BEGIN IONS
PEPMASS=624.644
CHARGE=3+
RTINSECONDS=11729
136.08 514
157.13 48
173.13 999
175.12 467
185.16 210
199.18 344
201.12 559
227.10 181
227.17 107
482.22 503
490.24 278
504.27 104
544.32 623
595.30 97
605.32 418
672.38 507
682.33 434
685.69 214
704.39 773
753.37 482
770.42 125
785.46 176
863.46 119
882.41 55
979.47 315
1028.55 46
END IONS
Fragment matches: 136.08: immonium Y; 173.13: internal-LS-CO; 175.12: y(1); 199.18: a(2); 201.12: internal-LS; 227.10: internal-PE; 227.17: b(2); 482.22: y(3); 490.24: y(8)(2+); 595.30: y(4); 682.33: y(5); 753.37: y(6); 882.41: y(7); 979.47: y(8)
Sequences that fit:
- LLSYSLESPEASLFC(cam)R (0.99)
Species: Pseudomonas putida
Observed mass: 1870.910 Da
Order taken from the database: S3-S8, F14-C15

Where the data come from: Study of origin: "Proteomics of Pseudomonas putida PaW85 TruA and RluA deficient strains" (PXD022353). Origin (species): Pseudomonas putida KT2440. Experimental condition: strain: PaW85 (KT2440 isogenic); material: whole cells; genotype: wild type; medium: M9 glucose + casamino acids; time: mid-log phase. Peptides were produced with trypsin as the protease. For these measurements the instrument was LTQ Orbitrap XL.